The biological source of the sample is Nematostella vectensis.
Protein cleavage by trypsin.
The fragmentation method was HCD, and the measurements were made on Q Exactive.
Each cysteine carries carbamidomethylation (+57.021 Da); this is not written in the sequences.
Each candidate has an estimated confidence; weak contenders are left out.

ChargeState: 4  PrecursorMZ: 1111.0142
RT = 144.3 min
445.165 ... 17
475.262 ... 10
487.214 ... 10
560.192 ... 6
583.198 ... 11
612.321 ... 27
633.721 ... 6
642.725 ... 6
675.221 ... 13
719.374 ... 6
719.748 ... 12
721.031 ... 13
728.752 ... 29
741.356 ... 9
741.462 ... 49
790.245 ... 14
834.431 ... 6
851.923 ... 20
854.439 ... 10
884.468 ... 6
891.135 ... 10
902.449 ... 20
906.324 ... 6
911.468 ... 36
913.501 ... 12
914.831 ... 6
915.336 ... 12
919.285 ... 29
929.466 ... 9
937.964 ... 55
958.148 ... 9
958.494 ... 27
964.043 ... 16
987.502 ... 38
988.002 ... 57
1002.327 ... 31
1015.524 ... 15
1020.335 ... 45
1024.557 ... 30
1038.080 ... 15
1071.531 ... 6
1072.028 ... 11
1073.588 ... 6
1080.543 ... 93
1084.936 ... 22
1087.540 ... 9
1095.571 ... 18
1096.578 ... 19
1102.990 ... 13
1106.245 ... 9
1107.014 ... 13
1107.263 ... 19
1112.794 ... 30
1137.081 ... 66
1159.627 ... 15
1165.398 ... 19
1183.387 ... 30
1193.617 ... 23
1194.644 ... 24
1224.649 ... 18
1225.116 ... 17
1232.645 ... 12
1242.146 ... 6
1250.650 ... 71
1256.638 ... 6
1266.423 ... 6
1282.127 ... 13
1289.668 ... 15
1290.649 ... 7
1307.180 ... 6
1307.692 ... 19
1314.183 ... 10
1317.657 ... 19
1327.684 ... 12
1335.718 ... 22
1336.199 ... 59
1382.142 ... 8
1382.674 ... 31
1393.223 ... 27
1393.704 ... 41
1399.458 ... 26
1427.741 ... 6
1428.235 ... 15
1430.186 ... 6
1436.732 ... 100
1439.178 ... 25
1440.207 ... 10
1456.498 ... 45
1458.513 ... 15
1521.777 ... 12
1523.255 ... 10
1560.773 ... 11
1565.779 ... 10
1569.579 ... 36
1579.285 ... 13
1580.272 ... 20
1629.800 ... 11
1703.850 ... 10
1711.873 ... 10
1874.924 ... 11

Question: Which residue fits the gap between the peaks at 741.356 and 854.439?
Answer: That is a gap of 113.083, so it matches leucine or isoleucine (L/I) (residue mass 113.084).

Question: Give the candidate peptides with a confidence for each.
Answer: CHFDDDETYTDGISDGINLLWVATHEFGHALGLEHSNVR
Confidence: 0.99
Other possibilities: none found

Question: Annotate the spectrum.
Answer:
1436.732	y13+
1080.543	y19++
1250.650	y22++
1137.081	y20++
988.002	y18++ iso1
937.964	y17++
1456.498	b12+
1020.335	b8+
987.502	y18++
911.468	y8+
1569.579	b13+
1002.327	b8-H2O+
1183.387	b9+
1024.557	y9+
919.285	b7+
728.752	b12++
1393.223	y25++
612.321	y5+
1399.458	b11+
1193.617	y21++
1084.936	b19++
1335.718	y24++
851.923	y15++
902.449	y16++
1165.398	b9-H2O+
1096.578	y10+ iso1
1095.571	y10+
445.165	b3+
1428.235	y26-NH3++
1289.668	y12+
790.245	b6+
675.221	b5+
1579.285	y29++
1232.645	y11+
1521.777	y28++
719.748	b12-H2O++
915.336	b16++ iso1
1874.924	y17+
1072.028	y19-NH3++
1629.800	y30++
583.198	b9-H2O++
854.439	y7+
1565.779	y14+
475.262	y4+
741.356	y6+
929.466	y17-NH3++
958.148	y26+++
642.725	b10++
1427.741	y26-H2O++
1071.531	y19-H2O++
914.831	b16++
1266.423	b10-H2O+
633.721	b10-H2O++
560.192	b4+
1242.146	y22-NH3++
1307.180	y23++